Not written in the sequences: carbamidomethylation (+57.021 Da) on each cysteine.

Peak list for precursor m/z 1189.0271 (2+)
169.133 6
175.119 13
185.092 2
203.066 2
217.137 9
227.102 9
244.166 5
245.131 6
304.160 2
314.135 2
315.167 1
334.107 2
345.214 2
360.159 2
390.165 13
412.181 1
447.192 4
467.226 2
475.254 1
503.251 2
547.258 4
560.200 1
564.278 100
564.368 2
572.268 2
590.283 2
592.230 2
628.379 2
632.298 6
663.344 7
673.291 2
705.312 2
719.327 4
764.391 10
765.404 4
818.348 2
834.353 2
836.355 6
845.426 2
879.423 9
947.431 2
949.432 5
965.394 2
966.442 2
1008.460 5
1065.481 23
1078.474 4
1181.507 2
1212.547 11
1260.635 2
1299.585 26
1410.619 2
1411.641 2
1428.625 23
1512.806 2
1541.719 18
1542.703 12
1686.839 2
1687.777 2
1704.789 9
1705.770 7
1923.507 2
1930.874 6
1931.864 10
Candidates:
1. IMDSPEYLESFGEDTVPYER (confidence 99%)
Modifications: none; Share of listed intensity explained: 82%; Bonds covered: 17 of 19; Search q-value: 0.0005; Neutral mass: 2376.040 Da; Residues the ladder does not order: I1-M2, P5-E6
Interpreted peaks:
y1+	175.119
SP internal	185.092
DS internal	203.066
a2+	217.137
PE internal	227.102
b2+	245.131
y2+	304.160
SPE internal	314.135
MDS internal	334.107
b3+	360.159
PEY internal	390.165
b4+	447.192
y3+	467.226
PEYL internal	503.251
y4-NH3+	547.258
y4+	564.278
y5+	663.344
b6+	673.291
PEYLES internal	719.327
y6+	764.391
b7-H2O+	818.348
b7+	836.355
y7+	879.423
b8+	949.432
y8+	1008.460
y9+	1065.481
b9+	1078.474
y10+	1212.547
y11+	1299.585
y12-H2O+	1410.619
y12+	1428.625
y13+	1541.719
y14+	1704.789
y16+	1930.874
y16+ M+1	1931.864

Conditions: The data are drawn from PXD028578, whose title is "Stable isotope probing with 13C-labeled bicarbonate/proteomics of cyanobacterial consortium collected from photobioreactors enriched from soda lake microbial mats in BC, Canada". Sample species: Phormidium sp. OSCR. Recorded for this sample: material: cell pellet; treatment: 13C-bicarbonate (2% 13C); setting: stirred photobioreactor, 16:8 h light:dark. The digesting enzyme was trypsin. Mass spectrometer: Q Exactive. Fragmentation method: HCD.